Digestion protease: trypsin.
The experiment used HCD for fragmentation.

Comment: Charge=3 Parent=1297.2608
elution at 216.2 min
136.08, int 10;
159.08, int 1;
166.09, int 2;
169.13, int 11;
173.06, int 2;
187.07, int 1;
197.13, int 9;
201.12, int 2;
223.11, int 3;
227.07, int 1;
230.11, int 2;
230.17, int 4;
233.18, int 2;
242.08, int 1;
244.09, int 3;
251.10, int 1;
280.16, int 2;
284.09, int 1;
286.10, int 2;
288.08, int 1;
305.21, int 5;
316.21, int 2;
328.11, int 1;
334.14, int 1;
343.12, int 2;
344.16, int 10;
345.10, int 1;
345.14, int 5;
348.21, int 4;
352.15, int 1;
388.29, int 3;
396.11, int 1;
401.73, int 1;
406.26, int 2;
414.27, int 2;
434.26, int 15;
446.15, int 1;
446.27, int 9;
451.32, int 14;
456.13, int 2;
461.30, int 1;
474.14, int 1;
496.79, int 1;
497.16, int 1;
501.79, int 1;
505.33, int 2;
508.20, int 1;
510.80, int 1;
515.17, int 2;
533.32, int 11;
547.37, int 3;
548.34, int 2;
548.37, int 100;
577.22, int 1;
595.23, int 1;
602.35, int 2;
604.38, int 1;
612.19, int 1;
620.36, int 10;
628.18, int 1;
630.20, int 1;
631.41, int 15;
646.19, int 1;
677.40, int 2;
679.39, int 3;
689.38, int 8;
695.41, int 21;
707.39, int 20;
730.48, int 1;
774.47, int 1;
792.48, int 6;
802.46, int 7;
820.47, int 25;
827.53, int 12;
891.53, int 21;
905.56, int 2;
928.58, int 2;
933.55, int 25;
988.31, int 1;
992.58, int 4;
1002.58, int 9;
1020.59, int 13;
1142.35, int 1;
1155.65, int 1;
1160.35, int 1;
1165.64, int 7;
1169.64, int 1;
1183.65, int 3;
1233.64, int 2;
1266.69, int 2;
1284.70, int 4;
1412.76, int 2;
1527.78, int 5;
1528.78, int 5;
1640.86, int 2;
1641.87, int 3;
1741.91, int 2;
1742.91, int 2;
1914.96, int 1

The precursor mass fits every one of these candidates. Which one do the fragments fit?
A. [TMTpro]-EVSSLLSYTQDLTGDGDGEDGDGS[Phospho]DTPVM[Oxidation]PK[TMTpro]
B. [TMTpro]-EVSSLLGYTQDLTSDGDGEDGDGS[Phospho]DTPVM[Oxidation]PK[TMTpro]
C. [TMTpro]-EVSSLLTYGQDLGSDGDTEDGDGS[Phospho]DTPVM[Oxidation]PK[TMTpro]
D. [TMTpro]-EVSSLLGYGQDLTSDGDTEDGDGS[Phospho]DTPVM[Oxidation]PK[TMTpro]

Candidate A. Matches (b and y ions) = 21 for A, 14 for B, 14 for C and 14 for D.

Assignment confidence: 95%
Peak identities: y2 = 548.37 | b5 = 820.47 | b6 = 933.55 | y5 = 891.53 | y3 = 695.41 | b4 = 707.39 | y3-CH4SO = 631.41 | b1 = 434.26 | y1 = 451.32 | b7 = 1020.59 | y5-CH4SO = 827.53 | b2 = 533.32 | internal-PV-CO = 169.13 | imm Y = 136.08 | internal-PVM[Oxidation] = 344.16 | b3 = 620.36 | b7-H2O = 1002.58 | internal-PV = 197.13 | y5++ = 446.27 | b4-H2O = 689.38 | b8-H2O = 1165.64 | b5-H2O = 802.46 | a5 = 792.48 | b11 M+1 = 1528.78 | internal-TQD = 345.14 | tag ion = 305.21 | b11 = 1527.78 | b9 = 1284.70 | y6 = 992.58 | y3++ = 348.21 | b8 = 1183.65 | a4 = 679.39 | b12 M+1 = 1641.87 | internal-SY-CO = 223.11 | internal-QD = 244.09 | a1 = 406.26 | internal-TQ = 230.11 | a2 = 505.33 | internal-SL = 201.12 | y3-CH4SO++ = 316.21 | b12 = 1640.86 | b13 M+1 = 1742.91 | internal-GD = 173.06 | b10 = 1412.76 | a6 = 905.56 | y6-CH4SO = 928.58 | y9-H3PO4 = 1233.64 | b3-H2O = 602.35 | y5-CH4SO++ = 414.27 | b9-H2O = 1266.69 | b13 = 1741.91 | y3-H2O = 677.40 | a8 = 1155.65 | internal-GE = 187.07 | internal-YTQD = 508.20 | internal-SYT-H2O = 334.14 | y4-CH4SO = 730.48 | internal-GDGD = 345.10 | internal-DGD = 288.08 | internal-SY = 251.10 | y6++ = 496.79 | internal-TG = 159.08 | internal-SYT = 352.15